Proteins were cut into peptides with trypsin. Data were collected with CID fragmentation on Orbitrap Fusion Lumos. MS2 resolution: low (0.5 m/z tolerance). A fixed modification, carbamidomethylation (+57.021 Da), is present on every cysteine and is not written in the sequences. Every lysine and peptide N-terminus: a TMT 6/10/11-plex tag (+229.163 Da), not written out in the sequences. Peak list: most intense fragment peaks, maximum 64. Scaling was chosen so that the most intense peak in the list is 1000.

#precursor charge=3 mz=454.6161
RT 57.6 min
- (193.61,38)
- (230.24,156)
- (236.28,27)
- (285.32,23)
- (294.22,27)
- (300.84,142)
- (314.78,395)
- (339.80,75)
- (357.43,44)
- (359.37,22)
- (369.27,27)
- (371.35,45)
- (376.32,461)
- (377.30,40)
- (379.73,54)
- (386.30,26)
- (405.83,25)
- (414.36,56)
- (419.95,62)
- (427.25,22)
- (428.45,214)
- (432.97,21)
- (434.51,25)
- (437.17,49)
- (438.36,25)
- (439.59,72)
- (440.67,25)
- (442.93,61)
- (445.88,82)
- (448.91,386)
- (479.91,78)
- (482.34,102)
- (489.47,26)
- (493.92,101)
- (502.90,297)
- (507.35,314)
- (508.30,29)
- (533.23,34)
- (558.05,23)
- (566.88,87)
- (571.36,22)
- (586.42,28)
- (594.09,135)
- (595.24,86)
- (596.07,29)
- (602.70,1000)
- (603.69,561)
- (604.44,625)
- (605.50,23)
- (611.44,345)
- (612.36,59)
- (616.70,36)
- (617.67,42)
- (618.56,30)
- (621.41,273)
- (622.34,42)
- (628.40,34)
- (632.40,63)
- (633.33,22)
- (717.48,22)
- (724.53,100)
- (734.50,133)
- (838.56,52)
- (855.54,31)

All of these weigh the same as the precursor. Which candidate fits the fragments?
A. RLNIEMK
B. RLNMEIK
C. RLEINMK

C, sequence RLEINMK. For the b and y ions, the match counts are 7 for A, 7 for B and 12 for C.

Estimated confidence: very high
Identified fragments: 314.78: b3++ | 371.35: b4++ | 376.32: y1+ | 377.30: y1+ 13C | 386.30: b1+ | 428.45: b5++ | 448.91: precursor-H2O+++ | 482.34: b2-NH3+ | 493.92: b6++ | 507.35: y2+ | 508.30: y2+ 13C | 611.44: b3-NH3+ | 612.36: b3-NH3+ 13C | 621.41: y3+ | 622.34: y3+ 13C | 628.40: b3+ | 724.53: b4-NH3+ | 734.50: y4+ | 855.54: b5+